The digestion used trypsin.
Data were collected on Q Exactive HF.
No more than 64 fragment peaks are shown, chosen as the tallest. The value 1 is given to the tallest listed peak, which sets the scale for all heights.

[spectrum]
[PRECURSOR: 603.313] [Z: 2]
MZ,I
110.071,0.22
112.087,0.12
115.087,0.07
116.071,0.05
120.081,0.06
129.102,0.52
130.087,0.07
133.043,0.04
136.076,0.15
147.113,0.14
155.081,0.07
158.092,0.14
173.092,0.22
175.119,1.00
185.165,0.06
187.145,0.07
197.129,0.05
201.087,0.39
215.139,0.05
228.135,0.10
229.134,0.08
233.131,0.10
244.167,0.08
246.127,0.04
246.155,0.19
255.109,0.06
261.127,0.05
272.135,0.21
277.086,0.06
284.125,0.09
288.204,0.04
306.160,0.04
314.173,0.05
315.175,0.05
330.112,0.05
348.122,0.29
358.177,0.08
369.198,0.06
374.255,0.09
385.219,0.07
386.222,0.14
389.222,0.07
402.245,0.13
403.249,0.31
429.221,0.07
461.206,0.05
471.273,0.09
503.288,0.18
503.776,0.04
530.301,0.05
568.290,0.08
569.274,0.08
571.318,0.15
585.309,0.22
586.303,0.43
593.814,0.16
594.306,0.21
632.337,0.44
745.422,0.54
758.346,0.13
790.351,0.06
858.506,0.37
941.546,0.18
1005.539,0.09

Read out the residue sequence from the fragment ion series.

The neutral mass of the precursor (m/z 603.313, 2+) is 1204.611 Da.

y ladder, read from the C-terminal end, beginning with water plus a proton (19.018):
y1 175.119: +156.101 = R
y3 374.255: +199.136 = a gap, perhaps A + K
y5 632.337: +258.082 = possibly E + E
y6 745.422: +113.085 = L/I
y7 858.506: +113.084 = L/I
y8 1005.539: +147.033 = M(+15.99)
From the last y ion up to MH+: 200.08 = a gap, perhaps A + E

The b series goes from the N-terminus, and its starting value is a proton (1.007):
b2 201.087: +200.080 = a gap, perhaps A + E
b3 348.122: +147.035 = M(+15.99)
b4 461.206: +113.084 = L/I

The steps fix <200.080>M[+15.9949]LL<258.082><199.136>R, where a mass stands for residues that they leave open. Each L may be isoleucine.

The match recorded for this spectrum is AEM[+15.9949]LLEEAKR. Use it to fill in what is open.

- AE: calculated 200.080, observed 200.080
- EE: calculated 258.085, observed 258.082
- AK: calculated 199.132, observed 199.136
Total: 1204.612 Da calculated, 1204.611 Da from the precursor.

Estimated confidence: near certain, 99%
Ion assignments:
* 112.087 = R-NH3 immonium
* 158.092 = y1-NH3
* 173.092 = a2
* 175.119 = y1
* 201.087 = b2
* 233.131 = internal M[+15.9949]L-CO
* 261.127 = internal M[+15.9949]L
* 277.086 = internal EM[+15.9949]
* 284.125 = b3-CH4SO
* 330.112 = b3-H2O
* 348.122 = b3
* 374.255 = y3
* 461.206 = b4
* 571.318 = parent-CH4SO++
* 594.306 = parent-H2O++
* 632.337 = y5
* 745.422 = y6
* 858.506 = y7
* 941.546 = y8-CH4SO
* 1005.539 = y8